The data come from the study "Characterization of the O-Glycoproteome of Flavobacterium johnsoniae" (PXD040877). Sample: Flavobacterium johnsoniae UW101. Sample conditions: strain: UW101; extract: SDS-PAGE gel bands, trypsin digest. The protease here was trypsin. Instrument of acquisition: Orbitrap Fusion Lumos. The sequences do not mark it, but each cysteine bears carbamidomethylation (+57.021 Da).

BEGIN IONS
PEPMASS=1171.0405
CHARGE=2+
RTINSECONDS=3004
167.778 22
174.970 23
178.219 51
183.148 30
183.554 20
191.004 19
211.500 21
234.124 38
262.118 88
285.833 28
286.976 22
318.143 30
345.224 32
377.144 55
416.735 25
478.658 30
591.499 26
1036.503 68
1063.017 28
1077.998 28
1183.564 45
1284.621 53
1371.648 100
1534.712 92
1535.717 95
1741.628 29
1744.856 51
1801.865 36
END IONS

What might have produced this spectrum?
NFDYGPIYSTFGYNEVEGLR (0.99)

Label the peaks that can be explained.
345.224: y3+ | 1036.503: y9+ | 1183.564: y10+ | 1284.621: y11+ | 1371.648: y12+ | 1534.712: y13+ | 1744.856: y15+ | 1801.865: y16+ | 262.118: b2+ | 377.144: b3+ | 234.124: a2+ | 318.143: int(YGP) | 1535.717: y13+ M+1

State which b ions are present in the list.
b2 and b3.

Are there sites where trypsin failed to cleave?
None present.